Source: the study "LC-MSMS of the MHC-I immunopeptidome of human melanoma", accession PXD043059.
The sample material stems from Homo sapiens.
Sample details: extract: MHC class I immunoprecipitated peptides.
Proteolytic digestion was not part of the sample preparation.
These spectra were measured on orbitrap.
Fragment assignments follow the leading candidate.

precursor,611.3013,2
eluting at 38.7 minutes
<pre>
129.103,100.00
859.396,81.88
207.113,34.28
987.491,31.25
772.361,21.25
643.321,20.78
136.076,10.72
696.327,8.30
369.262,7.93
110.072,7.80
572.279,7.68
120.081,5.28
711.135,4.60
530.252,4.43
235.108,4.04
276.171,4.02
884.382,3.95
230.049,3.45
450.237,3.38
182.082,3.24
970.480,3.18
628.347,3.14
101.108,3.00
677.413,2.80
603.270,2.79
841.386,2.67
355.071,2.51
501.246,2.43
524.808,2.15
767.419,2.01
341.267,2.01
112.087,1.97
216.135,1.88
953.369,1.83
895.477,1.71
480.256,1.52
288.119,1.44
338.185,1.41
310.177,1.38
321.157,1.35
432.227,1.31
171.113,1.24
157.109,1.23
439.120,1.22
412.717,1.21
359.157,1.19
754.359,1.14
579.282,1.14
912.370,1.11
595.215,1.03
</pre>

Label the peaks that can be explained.
182.082  y1
338.185  y2
501.246  y3
572.279  y4
643.321  y5
772.361  y6
859.396  y7
987.491  y8
235.108  b2
450.237  b4
579.282  b5
321.157  y2-NH3
754.359  y6-H2O
841.386  y7-H2O
432.227  b4-H2O
207.113  a2
216.135  KS internal
276.171  FK internal
288.119  SEA internal
359.157  SEAA internal
101.108  imm K
112.087  imm R-NH3
120.081  imm F
136.076  imm Y

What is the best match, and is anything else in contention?
SFKSEAAYRY
Est. probability: 0.99

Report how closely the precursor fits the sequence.
The theoretical value, m/z 611.2986, yields a relative error of +4.5 ppm.

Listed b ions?
b2, b4 and b5.